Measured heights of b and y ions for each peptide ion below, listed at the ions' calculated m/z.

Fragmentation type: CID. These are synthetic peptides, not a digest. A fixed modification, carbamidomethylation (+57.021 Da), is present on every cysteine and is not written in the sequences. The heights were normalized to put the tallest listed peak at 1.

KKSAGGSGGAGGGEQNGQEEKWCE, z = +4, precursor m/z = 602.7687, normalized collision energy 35
* [177.108 0.01] <b_6+++>
* [206.119 0.01] <b_7+++>
* [208.137 0.01] <b_4++>
* [225.126 0.01] <b_8+++>
* [236.648 0.01] <b_5++>
* [244.133 0.01] <b_9+++>
* [257.197 0.01] <b_2>
* [265.158 0.01] <b_6++>
* [305.826 0.01] <b_12+++>
* [308.091 0.32] <y_2>
* [311.636 0.01] <y_4++>
* [337.185 0.02] <b_8++>
* [344.229 0.02] <b_3>
* [365.696 0.02] <b_9++>
* [410.534 0.04] <b_15+++>
* [415.266 0.01] <b_4>
* [429.725 0.11] <b_11++>
* [440.679 0.08] <y_6++>
* [458.236 0.09] <b_12++>
* [472.288 0.01] <b_5>
* [486.746 0.08] <b_13++>
* [494.170 0.23] <y_3>
* [504.708 1.00] <y_7++>
* [529.309 0.08] <b_6>
* [533.219 0.11] <y_8++>
* [551.268 0.36] <b_14++>
* [590.240 0.14] <y_9++>
* [596.270 0.01] <b_20+++>
* [615.297 0.37] <b_15++>
* [616.341 0.08] <b_7>
* [622.265 0.23] <y_4>
* [638.968 0.32] <b_21+++>
* [654.270 0.03] <y_10++>
* [672.319 0.45] <b_16++>
* [673.363 0.11] <b_8>
* [718.791 0.10] <y_11++>
* [730.384 0.05] <b_9>
* [747.302 0.02] <y_12++>
* [751.308 0.36] <y_5>
* [760.658 0.05] <y_23+++>
* [764.859 0.25] <b_18++>
* [775.812 0.02] <y_13++>
* [801.421 0.04] <b_10>
* [804.323 0.05] <y_14++>
* [829.380 0.17] <b_19++>
* [839.842 0.03] <y_15++>
* [858.443 0.01] <b_11>
* [868.352 0.01] <y_16++>
* [880.351 0.53] <y_6>
* [893.901 0.23] <b_20++>
* [896.863 0.01] <y_17++>
* [915.464 0.01] <b_12>
* [940.379 0.02] <y_18++>
* [957.949 0.28] <b_21++>
* [972.486 0.01] <b_13>
* [997.401 0.01] <y_20++>
* [1008.409 0.06] <y_7>
* [1065.431 0.02] <y_8>
* [1076.435 0.01] <y_22++>
* [1101.528 0.01] <b_14>
* [1179.474 0.01] <y_9>
* [1229.587 0.01] <b_15>
* [1307.532 0.01] <y_10>
* [1400.651 0.01] <b_17>
* [1436.575 0.01] <y_11>

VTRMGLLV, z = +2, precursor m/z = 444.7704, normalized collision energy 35
* [201.123 0.05] <b_2>
* [231.170 0.29] <y_2>
* [329.689 0.02] <b_6++>
* [344.254 0.02] <y_3>
* [357.224 0.11] <b_3>
* [386.231 0.96] <b_7++>
* [395.236 0.01] <y_7++>
* [401.276 0.01] <y_4>
* [488.265 0.04] <b_4>
* [532.316 0.07] <y_5>
* [545.286 0.05] <b_5>
* [658.370 0.54] <b_6>
* [688.417 0.16] <y_6>
* [771.455 1.00] <b_7>
* [789.465 0.06] <y_7>

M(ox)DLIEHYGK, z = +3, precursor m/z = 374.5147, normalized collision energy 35
* [102.571 0.01] <y_2++>
* [147.113 0.29] <y_1>
* [184.102 0.03] <y_3++>
* [204.134 0.07] <y_2>
* [252.632 0.24] <y_4++>
* [263.070 0.32] <b_2>
* [317.153 0.39] <y_5++>
* [367.198 0.38] <y_3>
* [373.695 0.02] <y_6++>
* [376.154 0.01] <b_3>
* [378.173 0.02] <b_6++>
* [430.237 1.00] <y_7++>
* [487.751 0.49] <y_8++>
* [488.216 0.77] <b_8++>
* [489.238 0.23] <b_4>
* [504.257 0.71] <y_4>
* [618.280 0.09] <b_5>
* [633.299 0.25] <y_5>
* [746.383 0.01] <y_6>
* [755.339 0.02] <b_6>

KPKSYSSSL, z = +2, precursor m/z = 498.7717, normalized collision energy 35
* [219.134 0.38] <y_2>
* [221.145 0.01] <b_4++>
* [226.155 0.41] <b_2>
* [302.676 0.01] <b_5++>
* [306.166 0.07] <y_3>
* [346.192 0.04] <b_6++>
* [354.250 0.13] <b_3>
* [389.708 0.09] <b_7++>
* [393.198 0.12] <y_4>
* [433.224 0.82] <b_8++>
* [434.724 0.15] <y_8++>
* [441.282 0.08] <b_4>
* [556.261 0.04] <y_5>
* [604.345 0.20] <b_5>
* [643.293 0.07] <y_6>
* [691.377 0.31] <b_6>
* [771.388 0.41] <y_7>
* [778.409 0.52] <b_7>
* [865.441 0.27] <b_8>
* [868.441 1.00] <y_8>

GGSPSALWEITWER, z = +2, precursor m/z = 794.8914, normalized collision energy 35
* [299.135 0.01] <b_4>
* [304.162 0.08] <y_2>
* [386.167 0.02] <b_5>
* [457.204 0.06] <b_6>
* [490.241 0.31] <y_3>
* [510.251 0.01] <y_7++>
* [570.288 0.19] <b_7>
* [591.289 0.53] <y_4>
* [602.311 0.01] <y_9++>
* [645.828 0.02] <y_10++>
* [694.354 1.00] <y_11++>
* [704.373 0.29] <y_5>
* [756.367 0.18] <b_8>
* [766.381 0.05] <y_13++>
* [833.415 0.50] <y_6>
* [885.410 0.12] <b_9>
* [998.494 0.24] <b_10>
* [1019.495 0.98] <y_7>
* [1099.542 0.17] <b_11>
* [1132.579 0.35] <y_8>
* [1203.616 0.09] <y_9>
* [1285.621 0.07] <b_12>
* [1290.648 0.05] <y_10>
* [1387.700 0.03] <y_11>
* [1414.664 0.05] <b_13>
* [1474.733 0.01] <y_12>

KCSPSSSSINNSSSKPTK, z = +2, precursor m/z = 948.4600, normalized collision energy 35
* [289.133 0.04] <b_2>
* [345.213 0.19] <y_3>
* [376.165 0.06] <b_3>
* [473.218 0.07] <b_4>
* [473.308 0.07] <y_4>
* [524.740 0.01] <b_10++>
* [560.250 0.04] <b_5>
* [560.340 0.04] <y_5>
* [625.278 0.01] <b_12++>
* [625.323 0.01] <y_12++>
* [647.282 0.04] <b_6>
* [647.372 0.04] <y_6>
* [712.310 0.01] <b_14++>
* [712.355 0.01] <y_14++>
* [734.314 0.19] <b_7>
* [734.404 0.19] <y_7>
* [760.881 0.08] <y_15++>
* [804.397 0.26] <y_16++>
* [821.346 0.06] <b_8>
* [824.883 0.03] <b_16++>
* [848.447 0.10] <y_8>
* [875.407 0.23] <b_17++>
* [884.413 1.00] <y_17++>
* [934.430 0.12] <b_9>
* [962.490 0.18] <y_9>
* [1048.473 0.10] <b_10>
* [1075.574 0.04] <y_10>
* [1162.516 0.15] <b_11>
* [1162.606 0.15] <y_11>
* [1249.548 0.18] <b_12>
* [1249.638 0.18] <y_12>
* [1336.580 0.13] <b_13>
* [1336.670 0.13] <y_13>
* [1423.612 0.15] <b_14>
* [1423.702 0.15] <y_14>
* [1520.755 0.33] <y_15>
* [1551.707 0.50] <b_15>
* [1607.787 0.23] <y_16>

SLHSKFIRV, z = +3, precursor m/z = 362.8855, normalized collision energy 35
* [118.086 0.01] <y_1>
* [194.139 0.01] <y_3++>
* [201.123 0.07] <b_2>
* [213.111 0.01] <b_4++>
* [267.674 0.14] <y_4++>
* [274.187 0.04] <y_2>
* [277.158 0.06] <b_5++>
* [331.721 0.01] <y_5++>
* [338.182 0.04] <b_3>
* [350.692 0.05] <b_6++>
* [375.237 0.11] <y_6++>
* [387.271 0.11] <y_3>
* [407.235 0.01] <b_7++>
* [425.214 0.01] <b_4>
* [443.767 1.00] <y_7++>
* [485.285 0.01] <b_8++>
* [500.309 0.07] <y_8++>
* [534.340 0.10] <y_4>
* [553.309 0.04] <b_5>
* [662.435 0.02] <y_5>
* [749.467 0.01] <y_6>
* [813.462 0.01] <b_7>

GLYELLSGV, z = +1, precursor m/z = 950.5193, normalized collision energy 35
* [334.176 0.02] <b_3>
* [375.224 0.01] <y_4>
* [463.219 0.06] <b_4>
* [488.308 0.06] <y_5>
* [576.303 0.34] <b_5>
* [617.350 0.05] <y_6>
* [689.387 0.98] <b_6>
* [776.419 1.00] <b_7>
* [780.414 0.06] <y_7>
* [833.440 0.52] <b_8>

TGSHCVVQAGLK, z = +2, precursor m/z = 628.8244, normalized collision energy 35
* [246.108 0.01] <b_3>
* [260.197 0.05] <y_2>
* [317.218 0.12] <y_3>
* [371.171 0.01] <b_7++>
* [383.167 0.15] <b_4>
* [388.255 0.20] <y_4>
* [435.200 0.02] <b_8++>
* [499.230 0.17] <b_10++>
* [506.274 1.00] <y_9++>
* [516.314 0.20] <y_5>
* [543.198 0.15] <b_5>
* [549.790 0.47] <y_10++>
* [555.772 0.03] <b_11++>
* [578.301 0.15] <y_11++>
* [615.382 0.37] <y_6>
* [642.266 0.13] <b_6>
* [714.451 0.38] <y_7>
* [741.335 0.20] <b_7>
* [869.393 0.16] <b_8>
* [874.482 0.91] <y_8>
* [940.431 0.17] <b_9>
* [997.452 0.16] <b_10>
* [1011.540 0.08] <y_9>
* [1098.572 0.02] <y_10>
* [1110.536 0.20] <b_11>
* [1155.594 0.01] <y_11>

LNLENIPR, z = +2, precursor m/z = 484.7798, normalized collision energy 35
* [175.119 0.04] <y_1>
* [228.134 0.53] <b_2>
* [272.172 0.83] <y_2>
* [341.218 0.17] <b_3>
* [371.216 0.07] <y_6++>
* [385.256 0.13] <y_3>
* [428.238 0.09] <y_7++>
* [470.261 0.11] <b_4>
* [499.299 0.40] <y_4>
* [584.304 0.06] <b_5>
* [628.341 0.53] <y_5>
* [697.388 0.26] <b_6>
* [741.425 1.00] <y_6>
* [794.441 0.02] <b_7>
* [855.468 0.08] <y_7>

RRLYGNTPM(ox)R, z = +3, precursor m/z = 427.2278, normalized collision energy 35
* [157.108 0.07] <b_2++>
* [175.119 0.40] <y_1>
* [210.107 0.07] <y_3++>
* [213.650 0.04] <b_3++>
* [260.631 0.02] <y_4++>
* [295.182 0.06] <b_4++>
* [313.210 0.04] <b_2>
* [317.652 0.01] <y_5++>
* [322.154 0.03] <y_2>
* [323.693 0.10] <b_5++>
* [346.163 0.02] <y_6++>
* [419.207 0.59] <y_3>
* [427.695 0.05] <y_7++>
* [431.238 0.13] <b_7++>
* [479.764 0.13] <b_8++>
* [520.255 0.18] <y_4>
* [553.282 1.00] <b_9++>
* [562.287 0.33] <y_9++>
* [634.298 0.05] <y_5>
* [646.378 0.04] <b_5>
* [691.319 0.02] <y_6>
* [854.383 0.02] <y_7>
* [861.469 0.01] <b_7>
* [958.522 0.01] <b_8>
* [967.467 0.01] <y_8>

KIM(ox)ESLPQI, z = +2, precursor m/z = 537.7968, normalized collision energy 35
* [242.186 0.02] <b_2>
* [260.160 0.02] <y_2>
* [303.152 0.01] <b_5++>
* [357.213 0.72] <y_3>
* [359.694 0.01] <b_6++>
* [389.222 0.04] <b_3>
* [408.220 0.03] <b_7++>
* [470.297 0.05] <y_4>
* [472.250 0.39] <b_8++>
* [518.264 0.03] <b_4>
* [557.329 0.01] <y_5>
* [605.296 0.05] <b_5>
* [686.372 0.03] <y_6>
* [718.380 1.00] <b_6>
* [815.433 0.05] <b_7>
* [833.407 0.01] <y_7>
* [943.492 0.12] <b_8>
* [946.491 0.01] <y_8>